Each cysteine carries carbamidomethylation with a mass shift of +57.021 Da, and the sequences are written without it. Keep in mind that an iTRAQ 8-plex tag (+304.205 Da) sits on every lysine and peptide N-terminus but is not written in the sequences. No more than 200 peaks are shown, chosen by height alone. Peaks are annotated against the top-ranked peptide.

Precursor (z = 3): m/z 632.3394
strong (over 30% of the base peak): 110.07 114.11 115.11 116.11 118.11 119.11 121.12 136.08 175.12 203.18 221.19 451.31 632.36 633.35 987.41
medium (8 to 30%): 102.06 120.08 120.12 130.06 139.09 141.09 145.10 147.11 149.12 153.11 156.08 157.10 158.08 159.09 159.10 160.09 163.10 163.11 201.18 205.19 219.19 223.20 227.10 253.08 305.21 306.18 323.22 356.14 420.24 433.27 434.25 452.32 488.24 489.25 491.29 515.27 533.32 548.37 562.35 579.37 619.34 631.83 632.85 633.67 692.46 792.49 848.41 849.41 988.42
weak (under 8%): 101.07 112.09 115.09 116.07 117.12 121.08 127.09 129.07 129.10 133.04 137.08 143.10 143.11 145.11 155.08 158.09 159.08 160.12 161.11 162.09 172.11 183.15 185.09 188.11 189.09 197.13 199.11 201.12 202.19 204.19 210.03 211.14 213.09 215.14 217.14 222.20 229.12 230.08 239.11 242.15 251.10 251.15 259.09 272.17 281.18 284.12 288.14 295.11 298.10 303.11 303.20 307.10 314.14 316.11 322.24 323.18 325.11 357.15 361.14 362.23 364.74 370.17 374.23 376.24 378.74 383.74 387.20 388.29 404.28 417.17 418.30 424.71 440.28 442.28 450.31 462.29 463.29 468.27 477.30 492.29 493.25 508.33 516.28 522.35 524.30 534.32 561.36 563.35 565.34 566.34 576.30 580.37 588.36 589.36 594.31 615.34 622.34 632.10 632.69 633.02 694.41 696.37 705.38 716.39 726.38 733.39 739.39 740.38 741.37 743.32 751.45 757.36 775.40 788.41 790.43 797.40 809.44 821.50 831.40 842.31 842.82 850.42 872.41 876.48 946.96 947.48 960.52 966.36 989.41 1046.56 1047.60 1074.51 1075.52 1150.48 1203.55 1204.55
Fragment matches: 118.11 tag reporter, 121.12 tag reporter, 119.11 tag reporter, 114.11 tag reporter, 451.31 y1, 116.11 tag reporter, 115.11 tag reporter, 848.41 b4, 159.09 imm. W, 562.35 y2-NH3, 491.29 b1, 579.37 y2, 102.06 imm. E, 120.12 tag reporter, 849.41 b4 isotope, 452.32 y1 isotope, 619.34 b2, 692.46 y3, 1203.55 b7, 101.07 imm. Q, 1074.51 b6, 733.39 b3, 463.29 a1, 561.36 y2-H2O, 580.37 y2 isotope, 1047.60 y6, 1075.52 b6 isotope, 524.30 y6++, 492.29 b1 isotope, 850.42 b4 2nd isotope, 117.12 tag reporter, 821.50 y4, 563.35 y2-NH3 isotope, 1204.55 b7 isotope, 831.40 b4-NH3
First choice: WQNDPEELQK [high]
Formula: C70[13C]14H131N21[15N]2O26 | Error: -4.3 ppm | Bonds covered: 8 of 9 | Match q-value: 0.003 | From protein: Putative Niemann-Pick C1 protein isoform X4 (C7M84_009795, A0A3R7QPB7)

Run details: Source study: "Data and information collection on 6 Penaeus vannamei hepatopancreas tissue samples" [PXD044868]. The sample under study is from Penaeus vannamei. Recorded for this sample: material: hepatopancreas; treatment: white spot syndrome virus infection; time: 12 h post infection. Proteins were subjected to digestion with trypsin. Spectra were acquired on Q Exactive HF.